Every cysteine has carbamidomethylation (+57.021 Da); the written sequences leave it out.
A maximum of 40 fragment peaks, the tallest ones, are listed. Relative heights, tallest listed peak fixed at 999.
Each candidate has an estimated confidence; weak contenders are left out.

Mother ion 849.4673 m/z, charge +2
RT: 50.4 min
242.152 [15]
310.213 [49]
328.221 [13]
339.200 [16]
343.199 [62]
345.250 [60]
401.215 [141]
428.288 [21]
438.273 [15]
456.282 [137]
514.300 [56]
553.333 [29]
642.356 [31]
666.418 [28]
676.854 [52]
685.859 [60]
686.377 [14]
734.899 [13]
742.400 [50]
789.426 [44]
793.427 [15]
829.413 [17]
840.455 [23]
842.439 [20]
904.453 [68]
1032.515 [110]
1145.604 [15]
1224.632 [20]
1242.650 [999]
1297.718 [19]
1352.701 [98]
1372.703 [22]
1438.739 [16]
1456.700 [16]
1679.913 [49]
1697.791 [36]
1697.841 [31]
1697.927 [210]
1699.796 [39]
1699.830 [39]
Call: ITLQPIQDFQLPER [0.99]
Modifications: none; Molecular formula: C77H124N20O23; Matched intensity: 85%; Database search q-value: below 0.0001; Species: Chryseobacterium nematophagum; Neutral mass: 1696.920 Da
Assignments: 1242.65: y10, 1697.93: precursor, 401.22: y3, 456.28: b4, 1032.52: y8, 1352.70: y11-H2O, 904.45: y7, 343.20: internal TLQ, 685.86: y11^2, 514.30: y4, 676.85: y11-H2O^2, 742.40: y12^2, 310.21: b3-H2O, 789.43: y6, 642.36: y5, 553.33: b5, 666.42: b6, 840.46: precursor-H2O^2, 428.29: a4, 1224.63: y10-H2O, 1297.72: b11, 242.15: internal LQ, 438.27: b4-H2O, 1145.60: y9, 328.22: b3

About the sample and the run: The sample was obtained from Chryseobacterium nematophagum. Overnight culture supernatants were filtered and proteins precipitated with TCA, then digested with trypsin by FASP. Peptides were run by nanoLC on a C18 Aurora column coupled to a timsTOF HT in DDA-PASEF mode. Recorded for this sample: material: culture supernatant (secreted proteins); time: overnight culture; extract: TCA precipitation. Peptides were generated by digestion with trypsin. Tandem mass spectra were obtained on timsTOF HT.